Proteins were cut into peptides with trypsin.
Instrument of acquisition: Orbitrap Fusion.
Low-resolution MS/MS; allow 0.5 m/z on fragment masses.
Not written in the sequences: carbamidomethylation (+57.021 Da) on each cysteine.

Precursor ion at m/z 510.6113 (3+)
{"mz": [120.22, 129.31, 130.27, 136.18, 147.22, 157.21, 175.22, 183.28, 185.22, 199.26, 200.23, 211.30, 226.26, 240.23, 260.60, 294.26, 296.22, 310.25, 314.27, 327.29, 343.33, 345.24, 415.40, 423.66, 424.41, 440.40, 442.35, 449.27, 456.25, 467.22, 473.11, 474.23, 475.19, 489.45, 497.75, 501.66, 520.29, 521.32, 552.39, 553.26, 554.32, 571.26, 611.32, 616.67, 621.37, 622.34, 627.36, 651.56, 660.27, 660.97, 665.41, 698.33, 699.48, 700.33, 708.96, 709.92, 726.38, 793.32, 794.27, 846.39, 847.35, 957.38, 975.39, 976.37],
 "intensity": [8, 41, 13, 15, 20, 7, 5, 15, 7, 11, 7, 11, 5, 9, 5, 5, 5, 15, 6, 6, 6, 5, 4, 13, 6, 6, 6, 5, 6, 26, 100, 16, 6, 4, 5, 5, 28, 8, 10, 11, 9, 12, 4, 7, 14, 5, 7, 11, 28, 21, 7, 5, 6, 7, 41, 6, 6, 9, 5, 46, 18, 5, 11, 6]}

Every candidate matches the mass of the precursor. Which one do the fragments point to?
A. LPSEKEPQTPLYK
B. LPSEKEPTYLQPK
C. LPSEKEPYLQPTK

Candidate A. How many b and y ions match? 15 for A, 9 for B and 11 for C.

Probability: 99%
Marked peaks: 129.31: y1-H2O | 136.18: Imm-Y | 147.22: y1 | 183.28: a2 | 211.30: b2 | 310.25: y2 | 423.66: y7²⁺ | 473.11: y12³⁺ | 520.29: y4 | 521.32: y4 M+1 | 552.39: y9²⁺ | 621.37: y5 | 622.34: y5 M+1 | 651.56: y11-H2O²⁺ | 660.27: y11²⁺ | 708.96: y12²⁺ | 846.39: y7 | 847.35: y7 M+1 | 975.39: y8 | 976.37: y8 M+1